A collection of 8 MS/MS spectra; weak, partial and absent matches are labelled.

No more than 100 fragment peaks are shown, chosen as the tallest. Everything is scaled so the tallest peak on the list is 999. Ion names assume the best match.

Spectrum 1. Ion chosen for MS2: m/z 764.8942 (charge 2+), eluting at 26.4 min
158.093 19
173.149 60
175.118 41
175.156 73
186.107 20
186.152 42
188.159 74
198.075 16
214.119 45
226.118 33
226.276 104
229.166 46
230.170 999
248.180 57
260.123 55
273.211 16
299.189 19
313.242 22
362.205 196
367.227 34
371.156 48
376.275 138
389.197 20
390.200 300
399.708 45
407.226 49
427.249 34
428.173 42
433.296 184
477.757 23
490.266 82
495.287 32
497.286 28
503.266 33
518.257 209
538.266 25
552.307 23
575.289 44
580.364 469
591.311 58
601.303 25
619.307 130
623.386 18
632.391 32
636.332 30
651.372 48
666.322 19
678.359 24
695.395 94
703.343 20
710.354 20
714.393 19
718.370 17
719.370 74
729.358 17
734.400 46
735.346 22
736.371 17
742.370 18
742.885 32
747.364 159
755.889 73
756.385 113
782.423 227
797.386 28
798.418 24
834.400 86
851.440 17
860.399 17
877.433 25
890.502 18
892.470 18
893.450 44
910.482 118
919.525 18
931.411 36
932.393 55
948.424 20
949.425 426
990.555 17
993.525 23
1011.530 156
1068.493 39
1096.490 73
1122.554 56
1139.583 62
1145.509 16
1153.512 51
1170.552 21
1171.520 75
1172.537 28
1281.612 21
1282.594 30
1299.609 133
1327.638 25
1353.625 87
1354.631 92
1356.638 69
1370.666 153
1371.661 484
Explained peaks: y1 (376.275), y2 (433.296), y3 (580.364), y4 (695.395), y5 (782.423), y6 (910.482), y7 (1011.530), y8 (1139.583), b1 (390.200), b2 (518.257), b3 (619.307), b4 (747.364), b5 (834.400), b6 (949.425), b7 (1096.490), b8 (1153.512), y4-NH3 (678.359), y6-H2O (892.470), y6-NH3 (893.450), y7-H2O (993.525), y8-NH3 (1122.554), b4-H2O (729.358), b6-H2O (931.411), b6-NH3 (932.393), a1 (362.205), a2 (490.266), a3 (591.311), a4 (719.370), a7 (1068.493), precursor-H2O^2 (755.889), precursor-NH3^2 (756.385), cleaved tag (230.170)
Possible identities:
1. [TMT6plex]-C[Carbamidomethyl]QTQSDFGK[TMT6plex] (prob. 99%)
Monoisotopic mass: 1527.7757 Da
Precursor error: -1.2 ppm
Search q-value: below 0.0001
Taxon: Homo sapiens

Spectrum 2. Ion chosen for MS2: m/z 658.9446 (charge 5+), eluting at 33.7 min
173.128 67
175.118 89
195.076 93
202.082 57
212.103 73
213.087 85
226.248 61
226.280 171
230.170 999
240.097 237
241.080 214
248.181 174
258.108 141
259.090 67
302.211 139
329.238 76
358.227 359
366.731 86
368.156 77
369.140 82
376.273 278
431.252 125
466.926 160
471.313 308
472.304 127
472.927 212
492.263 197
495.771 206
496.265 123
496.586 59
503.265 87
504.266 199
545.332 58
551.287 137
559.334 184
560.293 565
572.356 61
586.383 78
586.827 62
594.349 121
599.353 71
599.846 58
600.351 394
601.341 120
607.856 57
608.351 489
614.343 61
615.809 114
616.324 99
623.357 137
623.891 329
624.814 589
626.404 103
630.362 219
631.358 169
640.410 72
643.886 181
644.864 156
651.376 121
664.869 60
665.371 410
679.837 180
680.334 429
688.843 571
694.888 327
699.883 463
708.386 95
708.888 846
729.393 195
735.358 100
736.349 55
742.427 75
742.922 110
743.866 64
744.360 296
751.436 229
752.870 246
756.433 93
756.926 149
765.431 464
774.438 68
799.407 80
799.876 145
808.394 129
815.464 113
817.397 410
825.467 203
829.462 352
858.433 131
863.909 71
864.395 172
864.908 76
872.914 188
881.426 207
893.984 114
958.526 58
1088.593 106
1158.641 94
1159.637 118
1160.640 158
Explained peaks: y1 (376.273), y3^2 (302.211), y4^2 (366.731), y5^2 (431.252), y6^2 (495.771), y7^2 (560.293), y8^2 (624.814), y9^2 (688.843), y10^2 (752.870), y11^2 (817.397), y12^2 (881.426), b1 (358.227), b2 (471.313), b3 (600.351), b4 (729.393), b5 (858.433), b6^2 (608.351), b7^2 (665.371), b8^2 (708.888), b9^2 (765.431), b10^2 (829.462), b11^2 (893.984), y3-NH3 (586.383), y7-H2O^2 (551.287), y8-H2O^2 (615.809), y9-H2O^2 (679.837), y9-NH3^2 (680.334), y10-H2O^2 (743.866), y10-NH3^2 (744.360), y11-H2O^2 (808.394), y12-NH3^2 (872.914), b6-H2O^2 (599.353), b6-NH3^2 (599.846), b8-H2O^2 (699.883), b9-H2O^2 (756.433), b9-NH3^2 (756.926), a3 (572.356), internal-NS (202.082), internal-QE-H2O (240.097), internal-EE-H2O (241.080), internal-QE (258.108), internal-EE (259.090), internal-K[TMT6plex]N (472.304), internal-K[TMT6plex]NS (559.334), cleaved tag (230.170)
Possible identities:
1. [TMT6plex]-QLEEEK[TMT6plex]NSLQEQQEEEEEARK[TMT6plex] (prob. 99%)
Monoisotopic mass: 3289.6882 Da
Precursor error: -0.5 ppm
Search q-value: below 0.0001
Taxon: Homo sapiens

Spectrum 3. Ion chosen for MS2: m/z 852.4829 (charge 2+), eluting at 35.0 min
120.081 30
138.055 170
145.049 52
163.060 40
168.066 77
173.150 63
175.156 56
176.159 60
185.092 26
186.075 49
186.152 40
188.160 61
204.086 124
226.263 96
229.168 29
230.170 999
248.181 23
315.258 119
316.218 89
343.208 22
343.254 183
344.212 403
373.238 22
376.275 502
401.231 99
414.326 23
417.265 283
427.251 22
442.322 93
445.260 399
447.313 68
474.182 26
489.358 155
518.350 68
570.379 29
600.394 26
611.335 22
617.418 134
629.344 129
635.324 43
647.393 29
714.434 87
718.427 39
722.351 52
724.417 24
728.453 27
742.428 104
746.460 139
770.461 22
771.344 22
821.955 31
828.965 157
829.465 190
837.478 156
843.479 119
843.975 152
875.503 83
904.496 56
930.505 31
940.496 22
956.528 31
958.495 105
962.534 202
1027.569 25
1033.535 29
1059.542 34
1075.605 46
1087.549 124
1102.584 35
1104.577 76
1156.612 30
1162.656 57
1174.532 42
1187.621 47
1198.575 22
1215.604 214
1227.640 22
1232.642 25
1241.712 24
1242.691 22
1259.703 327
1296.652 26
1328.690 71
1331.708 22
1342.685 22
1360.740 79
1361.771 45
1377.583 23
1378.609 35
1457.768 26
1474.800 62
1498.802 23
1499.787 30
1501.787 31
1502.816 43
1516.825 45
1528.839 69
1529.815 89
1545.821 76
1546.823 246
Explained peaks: y1 (376.275), y2 (489.358), y3 (617.418), y4 (746.460), y5 (875.503), y6 (962.534), y8 (1162.656), y9 (1259.703), y10 (1360.740), b1 (344.212), b2 (445.260), b4 (629.344), b5 (742.428), b6 (829.465), b7 (958.495), b8 (1087.549), b9 (1215.604), b10 (1328.690), y3-NH3 (600.394), y4-H2O (728.453), b2-H2O (427.251), b4-H2O (611.335), b5-H2O (724.417), b7-H2O (940.496), b9-NH3 (1198.575), a1 (316.218), a2 (417.265), a5 (714.434), a7 (930.505), precursor-H2O^2 (843.479), precursor-NH3^2 (843.975), internal-PS (185.092), internal-SEEQ (474.182), cleaved tag (230.170)
Possible identities:
1. [TMT6plex]-NTPSISEEQIK[TMT6plex] (prob. 99%)
Monoisotopic mass: 1702.9507 Da
Precursor error: +0.3 ppm
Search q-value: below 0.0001
Taxon: Homo sapiens

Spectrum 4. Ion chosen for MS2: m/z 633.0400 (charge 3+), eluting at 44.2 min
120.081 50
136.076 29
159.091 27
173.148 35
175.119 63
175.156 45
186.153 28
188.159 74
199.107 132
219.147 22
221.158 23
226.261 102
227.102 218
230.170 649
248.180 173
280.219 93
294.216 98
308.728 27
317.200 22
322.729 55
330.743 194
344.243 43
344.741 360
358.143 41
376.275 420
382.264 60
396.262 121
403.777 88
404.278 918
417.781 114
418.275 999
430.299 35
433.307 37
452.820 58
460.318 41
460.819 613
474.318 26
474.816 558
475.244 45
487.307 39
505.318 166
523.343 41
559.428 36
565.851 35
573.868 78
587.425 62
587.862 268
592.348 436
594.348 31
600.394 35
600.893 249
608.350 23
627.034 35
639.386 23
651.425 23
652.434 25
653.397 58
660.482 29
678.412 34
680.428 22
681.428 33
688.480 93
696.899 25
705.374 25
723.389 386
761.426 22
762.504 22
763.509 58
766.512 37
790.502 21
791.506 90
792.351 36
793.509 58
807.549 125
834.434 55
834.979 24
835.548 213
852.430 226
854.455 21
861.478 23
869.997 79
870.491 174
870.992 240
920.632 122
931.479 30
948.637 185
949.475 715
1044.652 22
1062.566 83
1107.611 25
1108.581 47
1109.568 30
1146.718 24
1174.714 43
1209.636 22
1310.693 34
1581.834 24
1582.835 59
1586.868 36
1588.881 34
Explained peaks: y1 (376.275), y2 (505.318), y3 (592.348), y4 (723.389), y5 (852.430), y6 (949.475), y6^2 (475.244), y7 (1062.566), y8 (1209.636), y9 (1310.693), b1 (587.425), b1^2 (294.216), b2 (688.480), b2^2 (344.741), b3 (835.548), b3^2 (418.275), b4 (948.637), b4^2 (474.816), b5^2 (523.343), b6 (1174.714), b6^2 (587.862), b8^2 (696.899), b9^2 (761.426), y2-H2O (487.307), y4-H2O (705.374), y6-H2O (931.479), a1 (559.428), a2 (660.482), a3 (807.549), a4 (920.632), a6 (1146.718), precursor-H2O^3 (627.034), internal-PE-CO (199.107), internal-PE (227.102), internal-PEM (358.143), Imm-F (120.081), cleaved tag (230.170)
Possible identities:
1. [TMT6plex]-K[TMT6plex]TFLPEMSEK[TMT6plex] (prob. 99%)
Monoisotopic mass: 1896.0999 Da
Precursor error: -0.9 ppm
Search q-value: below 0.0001
Taxon: Homo sapiens

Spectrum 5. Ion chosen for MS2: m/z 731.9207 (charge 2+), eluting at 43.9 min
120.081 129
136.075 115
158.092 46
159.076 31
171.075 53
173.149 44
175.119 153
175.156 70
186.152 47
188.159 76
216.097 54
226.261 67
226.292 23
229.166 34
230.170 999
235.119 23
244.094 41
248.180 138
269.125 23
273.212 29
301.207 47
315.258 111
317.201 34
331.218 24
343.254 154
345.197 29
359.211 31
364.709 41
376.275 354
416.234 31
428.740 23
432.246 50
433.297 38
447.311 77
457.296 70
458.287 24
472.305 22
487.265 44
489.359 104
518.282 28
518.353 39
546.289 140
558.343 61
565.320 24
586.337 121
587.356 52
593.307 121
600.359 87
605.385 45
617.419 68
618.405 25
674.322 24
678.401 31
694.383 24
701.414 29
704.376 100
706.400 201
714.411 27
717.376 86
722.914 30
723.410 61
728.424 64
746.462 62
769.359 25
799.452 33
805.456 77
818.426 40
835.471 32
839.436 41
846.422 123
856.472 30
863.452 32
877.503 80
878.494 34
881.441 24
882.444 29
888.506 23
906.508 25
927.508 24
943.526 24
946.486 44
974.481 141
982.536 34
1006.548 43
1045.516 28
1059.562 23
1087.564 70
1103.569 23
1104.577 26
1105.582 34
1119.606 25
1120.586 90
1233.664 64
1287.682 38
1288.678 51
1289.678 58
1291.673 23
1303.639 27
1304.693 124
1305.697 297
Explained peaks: y1 (376.275), y2 (489.359), y3 (617.419), y4 (746.462), y5 (877.503), y6 (1006.548), y7 (1120.586), b1 (343.254), b2 (457.296), b3 (586.337), b4 (717.376), b5 (846.422), b6 (974.481), b7 (1087.564), y7-NH3 (1103.569), a1 (315.258), a3 (558.343), a5 (818.426), a6 (946.486), precursor-H2O^2 (722.914), precursor-NH3^2 (723.410), cleaved tag (230.170), y7-NH3 M+1 (1104.577), y7-NH3 M+2 (1105.582)
Possible identities:
1. [TMT6plex]-LNEMEQLK[TMT6plex] (prob. 50%)
2. [TMT6plex]-INEMEQLK[TMT6plex] (prob. 50%)

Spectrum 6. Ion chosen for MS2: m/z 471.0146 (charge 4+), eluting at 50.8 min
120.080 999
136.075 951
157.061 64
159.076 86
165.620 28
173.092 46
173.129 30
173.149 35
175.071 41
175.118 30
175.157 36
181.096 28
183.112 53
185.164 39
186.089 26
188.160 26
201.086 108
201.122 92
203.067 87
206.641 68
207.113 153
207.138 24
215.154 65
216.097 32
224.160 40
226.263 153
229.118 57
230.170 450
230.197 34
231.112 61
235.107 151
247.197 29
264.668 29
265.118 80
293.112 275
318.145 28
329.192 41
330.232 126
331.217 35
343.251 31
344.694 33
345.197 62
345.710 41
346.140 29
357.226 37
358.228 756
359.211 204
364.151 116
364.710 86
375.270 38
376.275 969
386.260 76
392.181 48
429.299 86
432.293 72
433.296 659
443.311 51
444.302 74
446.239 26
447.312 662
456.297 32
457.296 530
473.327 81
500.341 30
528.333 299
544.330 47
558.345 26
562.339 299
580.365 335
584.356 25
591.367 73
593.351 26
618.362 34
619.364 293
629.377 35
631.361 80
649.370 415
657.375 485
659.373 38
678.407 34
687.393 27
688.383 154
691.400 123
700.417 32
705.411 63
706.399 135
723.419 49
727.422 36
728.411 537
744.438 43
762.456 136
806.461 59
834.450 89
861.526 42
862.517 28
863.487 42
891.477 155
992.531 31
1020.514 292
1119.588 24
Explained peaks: y1 (376.275), y2 (447.312), y2^2 (224.160), y3 (562.339), y4 (649.370), y5 (762.456), y6 (861.526), b1 (358.228), b2 (457.296), b3 (528.333), b4 (657.375), b5 (728.411), b6 (891.477), b7 (1020.514), b8 (1119.588), y3-H2O (544.330), y4-H2O (631.361), y5-H2O (744.438), a1 (330.232), a2 (429.299), a3 (500.341), a4 (629.377), a5 (700.417), internal-AE-CO (173.092), internal-LS-CO (173.129), internal-SD-CO (175.071), internal-LS-H2O (183.112), internal-AE (201.086), internal-LS (201.122), internal-SD (203.067), internal-AY-CO (207.113), internal-EV (229.118), internal-AY (235.107), internal-YE-CO (265.118), internal-YE (293.112), internal-EAY-H2O (346.140), internal-EAY (364.151), internal-YEV (392.181), Imm-Y (136.075), cleaved tag (230.170)
Possible identities:
1. [TMT6plex]-QVAEAYEVLSDAK[TMT6plex] (prob. 99%)
Monoisotopic mass: 1880.0297 Da
Precursor error: -0.2 ppm
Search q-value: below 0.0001

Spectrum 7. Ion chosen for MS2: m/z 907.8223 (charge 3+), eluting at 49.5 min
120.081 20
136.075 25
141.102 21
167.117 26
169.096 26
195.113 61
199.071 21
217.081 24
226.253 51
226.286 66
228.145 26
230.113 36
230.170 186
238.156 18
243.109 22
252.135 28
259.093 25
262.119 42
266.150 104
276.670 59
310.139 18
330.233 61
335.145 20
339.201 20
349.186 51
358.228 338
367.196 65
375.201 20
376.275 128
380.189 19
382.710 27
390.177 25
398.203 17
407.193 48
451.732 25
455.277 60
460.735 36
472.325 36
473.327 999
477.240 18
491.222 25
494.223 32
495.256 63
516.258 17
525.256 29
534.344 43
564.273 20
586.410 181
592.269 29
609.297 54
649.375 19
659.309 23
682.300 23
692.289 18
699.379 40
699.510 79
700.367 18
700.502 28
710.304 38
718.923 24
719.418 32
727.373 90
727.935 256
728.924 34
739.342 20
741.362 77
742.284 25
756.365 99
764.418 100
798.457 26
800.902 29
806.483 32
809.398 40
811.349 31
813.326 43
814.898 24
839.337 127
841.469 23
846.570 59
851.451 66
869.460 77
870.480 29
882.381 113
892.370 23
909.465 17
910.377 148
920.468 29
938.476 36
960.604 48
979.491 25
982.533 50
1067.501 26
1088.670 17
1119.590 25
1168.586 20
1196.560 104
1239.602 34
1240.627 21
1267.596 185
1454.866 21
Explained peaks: y1 (376.275), y2 (473.327), y3 (586.410), y4 (699.510), y5 (846.570), y6 (960.604), y7 (1088.670), y11 (1454.866), y11^2 (727.935), b1 (358.228), b2 (455.277), b4 (649.375), b5 (764.418), b6 (851.451), b7 (938.476), b8 (1067.501), b9 (1196.560), b10 (1267.596), y11-H2O^2 (718.923), y11-NH3^2 (719.418), b7-H2O (920.468), a1 (330.233), a10 (1239.602), internal-AP-CO (141.102), internal-PP-CO (167.117), internal-AP (169.096), internal-PP (195.113), internal-SE-H2O (199.071), internal-SE (217.081), internal-TQ (230.113), internal-QN (243.109), internal-EE (259.093), internal-NF (262.119), internal-APP (266.150), internal-PPD (310.139), internal-PPAT (367.196), internal-NFI (375.201), internal-QNF (390.177), internal-PATQ (398.203), internal-PPPD (407.193), internal-TQNF (491.222), internal-PPPDS (494.223), internal-PPATQ (495.256), internal-PPATQN (609.297), internal-PATQNF (659.309), Imm-F (120.081), cleaved tag (230.170)
Possible identities:
1. [TMT6plex]-QPPPDSSEEAPPATQNFIIPK[TMT6plex] (prob. 99%)
Monoisotopic mass: 2720.4427 Da
Precursor error: +0.9 ppm
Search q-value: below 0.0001
Taxon: Homo sapiens

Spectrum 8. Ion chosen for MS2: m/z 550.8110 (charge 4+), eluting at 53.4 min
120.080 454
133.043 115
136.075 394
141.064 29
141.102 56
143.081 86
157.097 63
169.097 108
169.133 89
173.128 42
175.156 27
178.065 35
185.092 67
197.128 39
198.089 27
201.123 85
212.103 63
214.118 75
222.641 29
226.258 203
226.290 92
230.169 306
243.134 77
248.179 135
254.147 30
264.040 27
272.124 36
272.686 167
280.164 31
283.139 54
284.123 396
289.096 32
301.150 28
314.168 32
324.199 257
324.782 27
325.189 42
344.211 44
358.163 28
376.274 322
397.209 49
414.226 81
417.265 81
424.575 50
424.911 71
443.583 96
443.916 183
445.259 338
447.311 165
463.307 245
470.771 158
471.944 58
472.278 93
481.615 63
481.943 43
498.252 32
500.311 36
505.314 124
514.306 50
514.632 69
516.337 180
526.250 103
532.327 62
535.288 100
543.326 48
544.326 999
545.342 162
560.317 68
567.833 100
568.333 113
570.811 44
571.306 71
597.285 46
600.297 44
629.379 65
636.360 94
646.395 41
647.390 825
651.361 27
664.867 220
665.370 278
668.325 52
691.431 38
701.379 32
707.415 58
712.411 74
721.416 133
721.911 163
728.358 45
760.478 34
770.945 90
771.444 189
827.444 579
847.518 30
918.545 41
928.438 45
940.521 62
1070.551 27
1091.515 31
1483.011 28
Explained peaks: y1 (376.274), y2 (463.307), y4 (647.390), y4^2 (324.199), y5 (760.478), y6 (847.518), y7 (918.545), b2 (344.211), b3 (445.259), b4 (544.326), b6 (712.411), b7 (827.444), b8 (940.521), y3-H2O (532.327), y4-H2O (629.379), a3 (417.265), internal-AAA (214.118), internal-EAA (272.124), internal-PAD (284.123), internal-AAAS (301.150), internal-LEA (314.168), internal-DLE (358.163), internal-PADL (397.209), internal-PADLE (526.250), internal-PADLEA (597.285), cleaved tag (230.169)
Possible identities:
1. [TMT6plex]-GGTVPADLEAAAASLPSSK[TMT6plex] (prob. 99%)
Monoisotopic mass: 2199.2153 Da
Precursor error: -0.2 ppm
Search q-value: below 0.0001
Taxon: Homo sapiens

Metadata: Organism: Homo sapiens. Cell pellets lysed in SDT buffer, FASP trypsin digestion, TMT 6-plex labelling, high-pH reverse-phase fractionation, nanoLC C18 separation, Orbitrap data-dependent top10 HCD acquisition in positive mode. Conditions of this sample: strain: SaOS-2; material: osteosarcoma cells; tmt mix: MST4 overexpression and empty vector control, three replicates each. Digestion protease: trypsin. Spectra were acquired by HCD fragmentation; the instrument was Orbitrap Fusion.